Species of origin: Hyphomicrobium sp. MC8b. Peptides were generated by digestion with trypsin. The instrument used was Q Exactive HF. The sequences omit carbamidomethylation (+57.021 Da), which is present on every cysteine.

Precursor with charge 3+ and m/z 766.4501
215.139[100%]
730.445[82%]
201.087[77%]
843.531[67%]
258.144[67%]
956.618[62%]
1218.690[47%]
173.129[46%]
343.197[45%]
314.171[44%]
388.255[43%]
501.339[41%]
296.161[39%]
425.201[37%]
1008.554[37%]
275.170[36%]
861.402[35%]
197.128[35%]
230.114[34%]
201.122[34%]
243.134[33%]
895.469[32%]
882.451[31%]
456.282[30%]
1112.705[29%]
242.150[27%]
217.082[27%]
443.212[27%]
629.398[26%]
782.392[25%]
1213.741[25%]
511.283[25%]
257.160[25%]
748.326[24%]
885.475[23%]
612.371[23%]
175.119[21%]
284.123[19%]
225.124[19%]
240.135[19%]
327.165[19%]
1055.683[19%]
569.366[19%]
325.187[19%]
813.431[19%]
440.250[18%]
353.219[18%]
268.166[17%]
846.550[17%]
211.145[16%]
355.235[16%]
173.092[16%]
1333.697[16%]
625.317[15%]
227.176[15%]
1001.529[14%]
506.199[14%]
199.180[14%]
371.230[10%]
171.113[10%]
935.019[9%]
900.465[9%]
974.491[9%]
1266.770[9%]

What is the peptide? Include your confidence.
EIAELSGLSLATGVILTQLLQK, probability 0.99

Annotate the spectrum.
y2 275.170; y3 388.255; y4 501.339; y5 629.398; y6 730.445; y7 843.531; y8 956.618; y9 1055.683; y10 1112.705; y11 1213.741; b2 243.134; b3 314.171; b4 443.212; b8 813.431; b9 900.465; y2-H2O 257.160; y2-NH3 258.144; y3-NH3 371.230; y5-NH3 612.371; y12-H2O 1266.770; b2-H2O 225.124; b3-H2O 296.161; b4-H2O 425.201; b6-H2O 625.317; b9-H2O 882.451; a2 215.139; GL internal 171.113; AT internal 173.092; LS-CO internal 173.129; IL-CO internal 199.180; AE internal 201.087; LS internal 201.122; IL internal 227.176; TQ internal 230.114; QL internal 242.150; LTQ-H2O internal 325.187; LTQ internal 343.197; QLL internal 355.235; ILTQ internal 456.282

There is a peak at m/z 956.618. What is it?
m/z 956.618 is assigned as y8, that is, the last 8 residues (ILTQLLQK), charge 1+.

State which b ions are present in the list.
b2, b3, b4, b8 and b9.

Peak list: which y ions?
y2, y3, y4, y5, y6, y7, y8, y9, y10 and y11.